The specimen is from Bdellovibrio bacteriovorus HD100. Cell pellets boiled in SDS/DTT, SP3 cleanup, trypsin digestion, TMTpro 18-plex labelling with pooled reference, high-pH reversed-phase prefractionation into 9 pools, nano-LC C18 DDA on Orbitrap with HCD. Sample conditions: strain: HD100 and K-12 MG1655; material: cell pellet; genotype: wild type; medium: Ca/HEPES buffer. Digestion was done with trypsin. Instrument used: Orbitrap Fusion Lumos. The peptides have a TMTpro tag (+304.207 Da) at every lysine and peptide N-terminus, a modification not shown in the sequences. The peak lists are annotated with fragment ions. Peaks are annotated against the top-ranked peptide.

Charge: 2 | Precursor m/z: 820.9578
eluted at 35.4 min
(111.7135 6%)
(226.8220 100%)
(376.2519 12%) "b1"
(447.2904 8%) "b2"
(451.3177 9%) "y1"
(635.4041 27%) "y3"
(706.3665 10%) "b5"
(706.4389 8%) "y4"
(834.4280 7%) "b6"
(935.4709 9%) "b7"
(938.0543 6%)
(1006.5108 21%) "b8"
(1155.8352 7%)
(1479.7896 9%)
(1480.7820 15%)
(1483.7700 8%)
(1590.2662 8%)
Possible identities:
* AASGDQTAPSK | 99%
Calculated mass: 1639.9026 Da
Mass error: -1.0 ppm
Matched intensity: 41%
Bond coverage: 7 of 10
Measured neutral mass: 1639.901 Da